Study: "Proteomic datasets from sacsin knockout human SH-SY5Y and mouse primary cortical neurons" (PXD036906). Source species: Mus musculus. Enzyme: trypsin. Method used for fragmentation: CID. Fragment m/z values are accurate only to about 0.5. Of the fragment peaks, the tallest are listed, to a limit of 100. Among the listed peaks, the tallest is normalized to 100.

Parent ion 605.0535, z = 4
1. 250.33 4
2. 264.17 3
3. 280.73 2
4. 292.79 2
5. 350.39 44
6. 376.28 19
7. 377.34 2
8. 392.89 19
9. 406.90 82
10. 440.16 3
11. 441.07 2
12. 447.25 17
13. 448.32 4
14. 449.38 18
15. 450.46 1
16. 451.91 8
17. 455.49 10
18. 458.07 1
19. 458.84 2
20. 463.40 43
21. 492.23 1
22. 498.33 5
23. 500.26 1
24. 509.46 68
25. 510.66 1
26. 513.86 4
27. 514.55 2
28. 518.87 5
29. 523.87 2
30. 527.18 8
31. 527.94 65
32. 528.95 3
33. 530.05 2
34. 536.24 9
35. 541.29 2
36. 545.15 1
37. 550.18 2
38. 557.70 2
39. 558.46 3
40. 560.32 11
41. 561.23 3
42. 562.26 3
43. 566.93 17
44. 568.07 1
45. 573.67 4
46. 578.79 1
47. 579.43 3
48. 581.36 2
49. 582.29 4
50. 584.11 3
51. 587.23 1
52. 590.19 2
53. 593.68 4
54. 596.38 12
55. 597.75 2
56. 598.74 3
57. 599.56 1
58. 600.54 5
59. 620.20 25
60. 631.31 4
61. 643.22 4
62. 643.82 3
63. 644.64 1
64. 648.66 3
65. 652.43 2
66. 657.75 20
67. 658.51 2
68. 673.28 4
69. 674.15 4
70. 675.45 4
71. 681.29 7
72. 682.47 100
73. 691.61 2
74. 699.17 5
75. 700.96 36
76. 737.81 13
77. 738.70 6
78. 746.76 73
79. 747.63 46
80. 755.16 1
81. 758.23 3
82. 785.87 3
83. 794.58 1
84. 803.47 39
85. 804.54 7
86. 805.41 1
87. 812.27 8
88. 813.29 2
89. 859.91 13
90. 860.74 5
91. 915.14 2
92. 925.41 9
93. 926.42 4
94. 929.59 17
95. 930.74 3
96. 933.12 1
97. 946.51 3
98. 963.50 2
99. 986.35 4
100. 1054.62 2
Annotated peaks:
mz,ion
350.39,b4(2+)
376.28,y1
377.34,y1 iso1
406.90,b5(2+)
447.25,y2
448.32,y2 iso1
451.91,y6(2+)
455.49,y10(3+)
463.40,b6(2+)
509.46,y7(2+)
527.18,b2
527.94,b7(2+)
536.24,y12(3+)
560.32,y3
561.23,y3 iso1
566.93,y8(2+)
620.20,b14(3+)
643.22,b9(2+)
657.75,b15(3+)
675.45,y4
682.47,y10(2+)
699.17,b4
700.96,b10(2+)
737.81,y11-H2O(2+)
746.76,y11(2+)
758.23,b11(2+)
803.47,y12(2+)
812.27,b5
813.29,b5 iso1
859.91,y13(2+)
925.41,b6
926.42,b6 iso1
929.59,b14(2+)
Likeliest peptide: [TMT6plex]-C[Carbamidomethyl]HGDLLEC[Carbamidomethyl]ADDRADLAK[TMT6plex], probability 99%
Elemental formula: C94[13C]8H167N27[15N]2O34S2 | Monoisotopic mass: 2416.1881 Da | Residues whose order the peaks leave open: C1-H2, G3-D4, C8-A9, R12-A13